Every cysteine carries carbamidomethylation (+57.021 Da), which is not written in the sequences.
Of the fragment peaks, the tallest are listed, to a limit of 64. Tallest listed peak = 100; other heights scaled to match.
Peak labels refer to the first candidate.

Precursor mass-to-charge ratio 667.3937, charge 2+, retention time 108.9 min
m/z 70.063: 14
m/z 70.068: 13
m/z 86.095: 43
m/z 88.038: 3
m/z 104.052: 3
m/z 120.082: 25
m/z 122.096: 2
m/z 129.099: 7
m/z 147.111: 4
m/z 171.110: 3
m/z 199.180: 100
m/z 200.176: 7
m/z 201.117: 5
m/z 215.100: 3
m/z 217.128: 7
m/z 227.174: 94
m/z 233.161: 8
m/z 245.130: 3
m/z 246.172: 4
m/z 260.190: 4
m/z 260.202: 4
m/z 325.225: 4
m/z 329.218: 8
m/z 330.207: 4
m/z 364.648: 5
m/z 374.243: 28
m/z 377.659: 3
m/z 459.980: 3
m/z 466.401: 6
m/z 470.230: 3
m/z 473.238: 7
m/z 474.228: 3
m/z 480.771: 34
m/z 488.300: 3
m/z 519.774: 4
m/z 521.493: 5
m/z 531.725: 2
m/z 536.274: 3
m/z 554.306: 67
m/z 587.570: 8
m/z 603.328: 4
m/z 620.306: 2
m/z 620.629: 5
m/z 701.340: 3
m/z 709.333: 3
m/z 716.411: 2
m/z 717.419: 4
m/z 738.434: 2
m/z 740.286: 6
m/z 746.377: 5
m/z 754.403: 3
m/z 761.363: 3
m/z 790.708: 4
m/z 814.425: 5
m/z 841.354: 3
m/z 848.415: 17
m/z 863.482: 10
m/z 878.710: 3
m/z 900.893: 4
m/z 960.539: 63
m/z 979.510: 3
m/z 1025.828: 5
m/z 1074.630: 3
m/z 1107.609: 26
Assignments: 147.111 y1 +K, 260.202 y2 +I, 488.300 y4 +LD, 603.328 y5 +D, 716.411 y6 +L, 863.482 y7 +F, 960.539 y8 +P, 480.771 y8^2, 1107.609 y9 +F, 554.306 y9^2, 227.174 b2 +LI, 374.243 b3 +F, 199.180 a2, 473.238 internal PFLD, 70.063 imm(P), 86.095 imm(L/I), 88.038 imm(D), 120.082 imm(F)
Candidates: {"LIFPFLDLDIK": "99%"}
Molecular formula: C67H104N12O16 | Monoisotopic mass: 1332.7693 Da | Error: +2.6 ppm | Share of listed intensity explained: 72% | Bond coverage: 8 of 10 | Residues the ladder does not order: L8-D9

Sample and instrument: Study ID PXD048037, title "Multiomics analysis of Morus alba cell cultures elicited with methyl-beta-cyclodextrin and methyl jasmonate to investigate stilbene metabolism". Biological source: Morus alba. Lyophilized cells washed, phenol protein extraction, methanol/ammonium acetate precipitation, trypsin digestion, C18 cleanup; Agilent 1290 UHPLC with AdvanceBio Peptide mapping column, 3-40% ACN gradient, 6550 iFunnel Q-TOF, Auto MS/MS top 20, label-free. Experimental condition: material: suspension culture cells; extract: total protein, phenol extraction, tryptic digest. Proteolytic enzyme: trypsin. These are CID spectra acquired on 6550 iFunnel Q-TOF LC/MS.